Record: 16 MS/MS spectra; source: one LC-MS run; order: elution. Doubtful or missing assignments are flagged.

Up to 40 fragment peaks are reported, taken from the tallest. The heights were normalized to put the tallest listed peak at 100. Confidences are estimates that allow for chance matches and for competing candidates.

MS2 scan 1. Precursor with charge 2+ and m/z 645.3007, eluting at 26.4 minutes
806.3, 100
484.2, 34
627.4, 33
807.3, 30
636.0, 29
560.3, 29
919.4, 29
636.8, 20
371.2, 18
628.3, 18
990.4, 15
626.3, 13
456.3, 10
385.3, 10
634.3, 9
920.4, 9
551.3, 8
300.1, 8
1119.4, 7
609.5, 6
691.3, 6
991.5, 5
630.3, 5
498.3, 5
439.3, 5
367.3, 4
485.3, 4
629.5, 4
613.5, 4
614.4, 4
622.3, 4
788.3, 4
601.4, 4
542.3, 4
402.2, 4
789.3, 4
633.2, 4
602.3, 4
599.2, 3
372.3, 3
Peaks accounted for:
- 300.1: b3
- 371.2: b4
- 372.3: b4 13C
- 456.3: a5
- 484.2: b5
- 485.3: b5 13C
- 551.3: y11-H2O^2+
- 560.3: y11^2+
- 599.2: b6
- 634.3: y6
- 691.3: y7
- 788.3: y8-H2O
- 806.3: y8
- 807.3: y8 13C
- 919.4: y9
- 920.4: y9 13C
- 990.4: y10
- 991.5: y10 13C
- 1119.4: y11
Possible identities:
1. AVEALN[Deamidated]GNDNSGK (almost certain, 99%)
Precursor error: -2.1 ppm | Bonds covered: 6 of 12 | Residues the ladder does not order: A1-V2, N8-K13

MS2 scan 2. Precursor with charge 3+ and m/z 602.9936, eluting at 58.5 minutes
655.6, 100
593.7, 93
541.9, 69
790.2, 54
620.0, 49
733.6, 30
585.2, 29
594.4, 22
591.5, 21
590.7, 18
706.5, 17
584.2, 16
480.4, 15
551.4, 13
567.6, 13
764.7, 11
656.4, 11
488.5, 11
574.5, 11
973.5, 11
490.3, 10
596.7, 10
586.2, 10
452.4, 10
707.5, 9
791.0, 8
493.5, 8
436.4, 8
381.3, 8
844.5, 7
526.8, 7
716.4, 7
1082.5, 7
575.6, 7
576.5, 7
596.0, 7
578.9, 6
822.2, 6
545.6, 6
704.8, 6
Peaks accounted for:
- 381.3: b4-NH3
- 436.4: y7^2+
- 480.4: b5-NH3
- 493.5: y8^2+
- 541.9: y9^2+
- 551.4: b6-NH3
- 585.2: b12^2+
- 591.5: y10^2+
- 596.7: parent-H2O^3+
- 620.0: y11^2+
- 655.6: y12^2+
- 704.8: y13^2+
- 706.5: b8-H2O
- 707.5: b8-H2O 13C
- 733.6: y14^2+
- 790.2: y15^2+
- 1082.5: y9
Possible identities:
1. QVLGVAGVPNPHQAYQK picked at isotope +1 (almost certain, 99%)
Bonds covered: 10 of 16 | Residues the ladder does not order: Q1-V2, P11-H12, Q13-K17

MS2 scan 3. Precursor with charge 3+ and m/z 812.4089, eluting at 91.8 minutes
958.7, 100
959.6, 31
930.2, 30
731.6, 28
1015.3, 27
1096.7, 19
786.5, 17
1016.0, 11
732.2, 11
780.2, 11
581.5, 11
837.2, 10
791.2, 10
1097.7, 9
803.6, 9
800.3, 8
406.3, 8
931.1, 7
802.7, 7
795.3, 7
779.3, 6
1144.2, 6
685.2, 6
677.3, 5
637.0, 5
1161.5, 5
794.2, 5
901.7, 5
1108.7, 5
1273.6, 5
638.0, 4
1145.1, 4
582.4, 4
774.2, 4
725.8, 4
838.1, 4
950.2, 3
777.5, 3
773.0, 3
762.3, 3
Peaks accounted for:
- 406.3: b3
- 731.6: y20^3+
- 762.3: b7
- 780.2: y14^2+
- 837.2: y15^2+
- 901.7: y16^2+
- 930.2: y17^2+
- 958.7: y18^2+
- 1015.3: y19^2+
- 1096.7: y20^2+
Possible identities:
1. LEYLGGENNGIAVISM[Oxidation]ERPEAR picked at isotope +1 (highly likely, 85%)
Bonds covered: 7 of 21 | Residues the ladder does not order: L1-E2, N9-R22

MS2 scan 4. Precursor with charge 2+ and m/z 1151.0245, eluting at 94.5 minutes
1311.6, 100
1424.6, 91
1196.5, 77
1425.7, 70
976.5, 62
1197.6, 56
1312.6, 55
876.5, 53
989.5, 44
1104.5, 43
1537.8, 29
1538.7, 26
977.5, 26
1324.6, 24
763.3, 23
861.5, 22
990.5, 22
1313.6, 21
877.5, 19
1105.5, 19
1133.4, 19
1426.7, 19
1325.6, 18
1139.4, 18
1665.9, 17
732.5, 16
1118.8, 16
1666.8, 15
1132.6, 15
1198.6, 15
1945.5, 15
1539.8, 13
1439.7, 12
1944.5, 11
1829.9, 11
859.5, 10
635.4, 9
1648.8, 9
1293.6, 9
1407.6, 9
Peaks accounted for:
- 635.4: b6
- 732.5: y6
- 763.3: b7
- 859.5: b8-NH3
- 861.5: y7
- 876.5: b8
- 877.5: b8 13C
- 976.5: y8
- 977.5: y8 13C
- 989.5: b9
- 990.5: b9 13C
- 1104.5: b10
- 1105.5: b10 13C
- 1139.4: y9
- 1196.5: y10
- 1197.6: y10 13C
- 1293.6: y11-H2O
- 1311.6: y11
- 1312.6: y11 13C
- 1324.6: b12
- 1325.6: b12 13C
- 1407.6: y12-NH3
- 1424.6: y12
- 1425.7: y12 13C
- 1439.7: b13
- 1537.8: y13
- 1538.7: y13 13C
- 1648.8: y14-NH3
- 1665.9: y14
- 1666.8: y14 13C
Possible identities:
1. AEAAEYQIIDGYDENNM[Oxidation]PIK picked at isotope +1 (highly likely, 90%)
Bonds covered: 9 of 19 | Residues the ladder does not order: A1-Y6, N15-K20

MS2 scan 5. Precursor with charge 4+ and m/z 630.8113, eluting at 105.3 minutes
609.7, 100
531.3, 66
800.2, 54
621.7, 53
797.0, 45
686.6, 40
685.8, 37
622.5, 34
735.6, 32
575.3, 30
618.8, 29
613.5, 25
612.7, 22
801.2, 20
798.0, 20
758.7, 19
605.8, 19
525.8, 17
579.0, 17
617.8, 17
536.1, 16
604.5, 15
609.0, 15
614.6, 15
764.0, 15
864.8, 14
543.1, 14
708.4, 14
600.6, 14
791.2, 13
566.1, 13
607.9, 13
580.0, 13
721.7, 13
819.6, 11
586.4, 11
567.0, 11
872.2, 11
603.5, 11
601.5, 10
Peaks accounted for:
- 525.8: b9^2+
- 531.3: y4
- 575.3: b10^2+
- 685.8: y12^2+
- 735.6: y13^2+
- 797.0: y21^3+
- 800.2: y14^2+
- 864.8: y15^2+
Possible identities:
1. MDKSENSEEVVDAVLLDNKIDR picked at isotope +1 (highly likely, 85%)
2. MDKSENSEEVVDAVLLDN[Deamidated]KIDR (less likely, 5%)
The extra dalton could be deamidation or an isotope peak.
Bonds covered: 6 of 21 | Residues the ladder does not order: D2-S7, V11-N18, K19-R22

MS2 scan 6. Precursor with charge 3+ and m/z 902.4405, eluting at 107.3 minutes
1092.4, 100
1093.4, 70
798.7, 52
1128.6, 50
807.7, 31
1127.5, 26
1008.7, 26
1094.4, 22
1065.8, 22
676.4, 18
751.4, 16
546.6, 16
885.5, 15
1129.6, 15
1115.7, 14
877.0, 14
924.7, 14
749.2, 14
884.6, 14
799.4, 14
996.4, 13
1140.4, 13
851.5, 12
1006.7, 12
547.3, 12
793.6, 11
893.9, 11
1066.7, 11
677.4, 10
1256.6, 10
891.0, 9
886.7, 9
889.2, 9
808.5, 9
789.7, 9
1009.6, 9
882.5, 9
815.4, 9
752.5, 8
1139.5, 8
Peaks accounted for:
- 749.2: y7 or b15-H2O^2+
- 798.7: b16-H2O^2+
- 807.7: b16^2+
- 924.7: y18^2+
- 1008.7: y20^2+
- 1065.8: y21^2+
- 1092.4: y10
- 1093.4: y10 13C
Possible identities:
1. TFEVVNPAN[Deamidated]GKVIGSVPDMDAADTEK (less likely, 30%)

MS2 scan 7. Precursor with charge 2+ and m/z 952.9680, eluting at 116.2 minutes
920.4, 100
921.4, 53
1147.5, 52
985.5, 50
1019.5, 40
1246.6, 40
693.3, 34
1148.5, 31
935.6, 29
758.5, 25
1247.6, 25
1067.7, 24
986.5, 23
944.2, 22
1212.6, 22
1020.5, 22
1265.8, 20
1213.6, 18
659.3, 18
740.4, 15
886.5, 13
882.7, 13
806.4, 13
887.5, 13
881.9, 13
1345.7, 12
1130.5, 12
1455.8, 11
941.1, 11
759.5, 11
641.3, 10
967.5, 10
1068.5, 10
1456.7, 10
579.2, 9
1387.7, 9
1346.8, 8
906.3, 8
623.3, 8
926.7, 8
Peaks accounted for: no ion series assigned
Possible identities: no confident match

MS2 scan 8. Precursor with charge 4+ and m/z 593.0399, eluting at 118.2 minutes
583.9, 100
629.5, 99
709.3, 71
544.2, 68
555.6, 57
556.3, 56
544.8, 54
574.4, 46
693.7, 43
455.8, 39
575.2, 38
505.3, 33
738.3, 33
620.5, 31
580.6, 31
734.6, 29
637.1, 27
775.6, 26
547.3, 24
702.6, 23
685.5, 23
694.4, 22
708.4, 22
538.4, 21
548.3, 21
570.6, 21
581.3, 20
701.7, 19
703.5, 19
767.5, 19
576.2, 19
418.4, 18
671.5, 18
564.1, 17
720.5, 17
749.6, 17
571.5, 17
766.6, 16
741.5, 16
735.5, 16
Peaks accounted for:
- 505.3: y11^2+
- 629.5: y13^2+
- 693.7: y14^2+
- 738.3: b7
- 767.5: y15^2+
Possible identities:
1. DMHIPGSPFEFTVGPITGGGSHK picked at isotope +1 (highly likely, 90%)
Bonds covered: 5 of 22 | Residues the ladder does not order: D1-S7, F11-T12, V13-K23

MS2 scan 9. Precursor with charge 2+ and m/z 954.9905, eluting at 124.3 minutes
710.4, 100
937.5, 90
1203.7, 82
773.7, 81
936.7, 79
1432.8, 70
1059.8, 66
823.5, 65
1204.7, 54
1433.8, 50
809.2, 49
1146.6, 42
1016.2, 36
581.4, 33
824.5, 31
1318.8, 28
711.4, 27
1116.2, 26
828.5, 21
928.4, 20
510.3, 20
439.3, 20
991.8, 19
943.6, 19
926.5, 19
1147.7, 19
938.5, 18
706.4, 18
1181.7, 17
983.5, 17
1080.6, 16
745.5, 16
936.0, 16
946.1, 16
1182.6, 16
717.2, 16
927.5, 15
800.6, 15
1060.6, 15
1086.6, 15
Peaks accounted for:
- 439.3: y3
- 510.3: y4
- 581.4: y5
- 706.4: b6
- 710.4: y6
- 711.4: y6 13C
- 717.2: y13^2+
- 745.5: b7-H2O
- 773.7: y14^2+
- 809.2: y15^2+
- 823.5: y7
- 824.5: y7 13C
- 936.7: y8
- 946.1: parent-H2O^2+
- 1086.6: b10
- 1146.6: y10
- 1147.7: y10 13C
- 1181.7: b11-H2O
- 1203.7: y11
- 1204.7: y11 13C
- 1318.8: y12
- 1432.8: y13
- 1433.8: y13 13C
Possible identities:
1. EYALNN[Deamidated]GPILIEAATYR (highly likely, 95%)
Precursor error: +1.9 ppm | Bonds covered: 12 of 16 | Residues the ladder does not order: E1-Y2, P8-I9, T15-R17

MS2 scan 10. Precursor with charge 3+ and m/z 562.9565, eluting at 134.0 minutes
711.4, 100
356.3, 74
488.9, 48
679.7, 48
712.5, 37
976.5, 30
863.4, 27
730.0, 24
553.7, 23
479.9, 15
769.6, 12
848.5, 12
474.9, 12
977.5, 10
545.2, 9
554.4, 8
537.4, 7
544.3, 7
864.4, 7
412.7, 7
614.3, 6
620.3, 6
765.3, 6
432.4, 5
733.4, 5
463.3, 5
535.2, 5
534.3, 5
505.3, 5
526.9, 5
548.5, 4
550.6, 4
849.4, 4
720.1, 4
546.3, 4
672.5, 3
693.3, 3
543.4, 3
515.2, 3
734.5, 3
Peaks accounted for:
- 356.3: y6^2+
- 412.7: y7^2+
- 432.4: b7^2+
- 479.9: b8-H2O^2+
- 488.9: b8^2+
- 515.2: y4
- 537.4: b9^2+
- 614.3: y5
- 672.5: y11^2+
- 693.3: y6-H2O
- 711.4: y6
- 712.5: y6 13C
- 720.1: b12^2+
- 730.0: y12^2+
- 769.6: b13^2+
- 863.4: b7
- 864.4: b7 13C
- 976.5: b8
- 977.5: b8 13C
Possible identities:
1. DLDKPFFLPVEHVM (almost certain, 99%)
Precursor error: -0.6 ppm | Bonds covered: 8 of 13 | Residues the ladder does not order: D1-L2, K4-F7, E11-H12

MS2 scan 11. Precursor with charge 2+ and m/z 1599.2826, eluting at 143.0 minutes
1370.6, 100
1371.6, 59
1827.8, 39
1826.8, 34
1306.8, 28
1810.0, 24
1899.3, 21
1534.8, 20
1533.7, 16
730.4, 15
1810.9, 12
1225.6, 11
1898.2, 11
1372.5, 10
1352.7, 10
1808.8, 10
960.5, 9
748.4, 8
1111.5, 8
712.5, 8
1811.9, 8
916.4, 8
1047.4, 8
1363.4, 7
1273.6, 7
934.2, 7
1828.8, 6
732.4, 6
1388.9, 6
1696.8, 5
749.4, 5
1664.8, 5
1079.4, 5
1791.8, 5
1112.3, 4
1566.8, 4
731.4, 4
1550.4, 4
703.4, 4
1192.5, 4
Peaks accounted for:
- 730.4: b7-H2O
- 732.4: y6
- 748.4: b7
- 749.4: b7 13C
- 916.4: y8-H2O
- 934.2: y8
- 960.5: b9
- 1047.4: y9
- 1225.6: y21^2+
- 1273.6: y11
- 1370.6: y12
- 1371.6: y12 13C
- 1533.7: y13
- 1664.8: b15
- 1696.8: y14
Possible identities:
1. LTGTVLYPDPEISN[Deamidated]YYPPELSDEEVDLK (more likely than not, 65%)
2. LTGTVLYPDPEISNYYPPELSDEEVDLK picked at isotope +1 (less likely, 25%)
The extra dalton could be deamidation or an isotope peak.

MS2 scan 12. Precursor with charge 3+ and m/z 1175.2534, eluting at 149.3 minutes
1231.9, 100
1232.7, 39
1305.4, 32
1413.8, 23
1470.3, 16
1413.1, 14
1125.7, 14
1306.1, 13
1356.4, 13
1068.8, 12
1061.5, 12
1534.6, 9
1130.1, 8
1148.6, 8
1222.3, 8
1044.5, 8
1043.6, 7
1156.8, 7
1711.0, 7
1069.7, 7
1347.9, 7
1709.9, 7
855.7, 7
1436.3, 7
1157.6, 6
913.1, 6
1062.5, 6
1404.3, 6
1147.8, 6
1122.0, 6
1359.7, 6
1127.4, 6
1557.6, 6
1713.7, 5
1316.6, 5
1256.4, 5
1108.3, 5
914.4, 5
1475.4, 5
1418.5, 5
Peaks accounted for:
- 855.7: y16^2+
- 913.1: y17^2+
- 914.4: b8
- 1043.6: b9-H2O
- 1044.5: b9-NH3
- 1061.5: b9
- 1062.5: b9 13C
- 1068.8: y20^2+
- 1231.9: y23^2+
- 1305.4: b24^2+
- 1306.1: y24^2+
- 1356.4: y25^2+
- 1413.8: y26^2+ or b26^2+
- 1470.3: y27^2+
- 1534.6: y28^2+
- 1709.9: y16
- 1711.0: y16 13C
Possible identities:
1. INEVELDTFPDN[Deamidated]PTIDPVTGDVLLGC[Carbamidomethyl]HPIGFK (about even, 60%)
2. INEVELDTFPDNPTIDPVTGDVLLGC[Carbamidomethyl]HPIGFK picked at isotope +1 (less likely, 15%)
The extra dalton could be deamidation or an isotope peak.

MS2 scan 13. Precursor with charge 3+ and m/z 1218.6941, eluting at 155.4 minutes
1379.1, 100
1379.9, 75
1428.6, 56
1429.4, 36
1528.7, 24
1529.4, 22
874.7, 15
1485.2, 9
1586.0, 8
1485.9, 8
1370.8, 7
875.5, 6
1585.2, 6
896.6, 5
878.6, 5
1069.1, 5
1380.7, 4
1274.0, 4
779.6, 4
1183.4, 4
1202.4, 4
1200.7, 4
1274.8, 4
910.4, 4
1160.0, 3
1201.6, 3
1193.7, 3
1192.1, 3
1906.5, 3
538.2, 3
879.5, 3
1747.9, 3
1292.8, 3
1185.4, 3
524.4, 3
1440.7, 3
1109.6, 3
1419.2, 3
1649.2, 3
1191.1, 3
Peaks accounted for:
- 779.6: b7-H2O
- 874.7: y16^2+
- 878.6: b8-H2O
- 896.6: b8
- 910.4: y17^2+
- 1109.6: y21^2+
- 1160.0: y22^2+
- 1274.0: y24^2+
- 1379.1: y26^2+
- 1428.6: y27^2+
- 1485.2: y28^2+
- 1528.7: y29^2+
- 1585.2: y30^2+
- 1649.2: y31^2+
- 1747.9: y16
Possible identities:
1. ELLQLSIVPILNTNDAVAPPPQIDKDLQGVISLK picked at isotope +2 (about even, 55%)
2. ELLQLSIVPILN[Deamidated]TNDAVAPPPQIDKDLQGVISLK picked at isotope +1 (less likely, 30%)
The extra dalton could be deamidation or an isotope peak.

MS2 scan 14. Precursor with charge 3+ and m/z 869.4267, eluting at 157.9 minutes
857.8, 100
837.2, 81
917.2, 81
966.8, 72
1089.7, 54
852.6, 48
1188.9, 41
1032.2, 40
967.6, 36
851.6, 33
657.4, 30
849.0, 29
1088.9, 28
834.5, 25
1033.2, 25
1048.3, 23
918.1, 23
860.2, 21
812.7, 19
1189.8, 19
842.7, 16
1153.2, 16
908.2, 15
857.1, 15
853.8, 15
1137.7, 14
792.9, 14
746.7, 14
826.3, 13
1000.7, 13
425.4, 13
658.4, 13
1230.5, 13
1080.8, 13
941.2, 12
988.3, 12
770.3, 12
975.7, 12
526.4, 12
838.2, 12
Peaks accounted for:
- 425.4: y7^2+
- 792.9: y21^3+
- 852.6: y15^2+
- 917.2: y16^2+
- 966.8: y17^2+
- 1032.2: y18^2+
- 1088.9: y19^2+
- 1153.2: y20^2+
- 1188.9: y21^2+
Possible identities:
1. QTAQNMVENVLNDAIDKVESMQK picked at isotope +1 (more likely than not, 80%)

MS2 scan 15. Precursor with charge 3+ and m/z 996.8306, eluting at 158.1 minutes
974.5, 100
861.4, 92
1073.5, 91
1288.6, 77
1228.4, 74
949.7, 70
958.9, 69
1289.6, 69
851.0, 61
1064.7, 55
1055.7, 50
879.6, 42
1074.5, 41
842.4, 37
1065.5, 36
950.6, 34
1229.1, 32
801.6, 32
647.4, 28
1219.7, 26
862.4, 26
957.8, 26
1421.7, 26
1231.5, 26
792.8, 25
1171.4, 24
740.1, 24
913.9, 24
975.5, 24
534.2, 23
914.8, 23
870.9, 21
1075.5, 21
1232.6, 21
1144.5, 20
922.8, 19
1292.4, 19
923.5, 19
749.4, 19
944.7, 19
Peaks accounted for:
- 534.2: y4
- 647.4: y5
- 792.8: b15-NH3^2+ or b15-H2O^2+
- 801.6: b15^2+
- 851.0: b16^2+
- 861.4: y7
- 862.4: y7 13C
- 870.9: b17-NH3^2+ or b17-H2O^2+
- 879.6: b17^2+
- 913.9: b18-H2O^2+
- 922.8: b18^2+
- 958.9: b19^2+
- 974.5: y8
- 975.5: y8 13C
- 1055.7: b21-H2O^2+
- 1064.7: b21^2+
- 1073.5: y9
- 1074.5: y9 13C
- 1144.5: y10
- 1171.4: b23^2+
- 1228.4: b24^2+
- 1231.5: y11
- 1232.6: y11 13C
- 1288.6: y12
- 1289.6: y12 13C
- 1292.4: b25^2+
- 1421.7: b27^2+
Possible identities:
1. ALHFNTYGGNPLAC[Propionamide]AVGSAVLDVIEEEK (less likely, 35%)

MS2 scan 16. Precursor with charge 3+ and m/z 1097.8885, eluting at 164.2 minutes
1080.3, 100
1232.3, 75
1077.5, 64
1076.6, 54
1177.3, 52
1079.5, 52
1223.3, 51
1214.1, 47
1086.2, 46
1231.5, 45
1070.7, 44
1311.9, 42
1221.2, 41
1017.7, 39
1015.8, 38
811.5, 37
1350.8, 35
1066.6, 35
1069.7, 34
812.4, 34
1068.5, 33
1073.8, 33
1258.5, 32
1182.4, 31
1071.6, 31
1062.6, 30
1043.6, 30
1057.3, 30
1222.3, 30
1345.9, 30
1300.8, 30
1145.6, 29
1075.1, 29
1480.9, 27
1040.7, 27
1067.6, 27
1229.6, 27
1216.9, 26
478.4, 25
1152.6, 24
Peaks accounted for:
- 478.4: y4
- 1073.8: b20^2+
- 1231.5: y21^2+
- 1258.5: y10
- 1350.8: b24^2+
- 1480.9: b26^2+ or b14
Possible identities:
1. EVNTGTNLPAQIEIYSTNSNQYDFLFIAK picked at isotope +1 (about even, 55%)

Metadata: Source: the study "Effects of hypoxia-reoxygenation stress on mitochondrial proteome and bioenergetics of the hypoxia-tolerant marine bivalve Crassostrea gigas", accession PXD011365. Sample species: Magallana gigas. Recorded for this sample: material: gill mitochondria; extract: phosphoprotein-enriched mitochondrial proteins. Proteins were proteolysed with trypsin. Fragmentation used: CID. Low-resolution MS/MS; allow 0.5 m/z on fragment masses.